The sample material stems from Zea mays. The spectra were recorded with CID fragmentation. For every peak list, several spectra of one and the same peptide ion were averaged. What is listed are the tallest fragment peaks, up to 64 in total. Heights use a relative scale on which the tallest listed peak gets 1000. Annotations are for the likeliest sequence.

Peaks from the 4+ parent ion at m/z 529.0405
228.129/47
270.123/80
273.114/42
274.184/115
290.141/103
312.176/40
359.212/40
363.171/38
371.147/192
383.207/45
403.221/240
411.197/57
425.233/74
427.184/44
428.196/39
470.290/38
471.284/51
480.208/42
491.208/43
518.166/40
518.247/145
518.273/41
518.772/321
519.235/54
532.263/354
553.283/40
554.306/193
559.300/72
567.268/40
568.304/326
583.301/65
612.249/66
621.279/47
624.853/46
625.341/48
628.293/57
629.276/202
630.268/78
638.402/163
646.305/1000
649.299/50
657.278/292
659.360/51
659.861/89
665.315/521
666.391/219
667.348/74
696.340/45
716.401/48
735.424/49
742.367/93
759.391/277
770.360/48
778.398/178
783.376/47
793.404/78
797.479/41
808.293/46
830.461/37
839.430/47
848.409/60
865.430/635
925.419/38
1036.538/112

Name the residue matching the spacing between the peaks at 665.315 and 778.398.
Delta = 113.083; match: leucine or isoleucine (L/I) (residue mass 113.084).

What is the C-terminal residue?
R = arginine.

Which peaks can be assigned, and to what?
- 274.184: y2 +VR
- 518.247: y4 +ED
- 665.315: y5 +F
- 778.398: y6 +L
- 865.430: y7 +S
- 666.391: b6
- 1036.538: b10
- 518.772: b10²⁺
- 568.304: b11²⁺ +V
- 624.853: b12²⁺ +I
- 848.409: y7-NH3
- 559.300: b11-H2O²⁺
- 659.360: b13-H2O²⁺
- 659.861: b13-NH3²⁺
- 716.401: b14-NH3²⁺
- 638.402: a6
- 371.147: internal PGTD
- 491.208: internal FEDV
- 567.268: internal PVPGTD
- 583.301: internal PGTDVI

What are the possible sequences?
RGQKPVPGTDVISLFEDVR (almost certain, 98%)

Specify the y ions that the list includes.
y2, y4, y5, y6 and y7.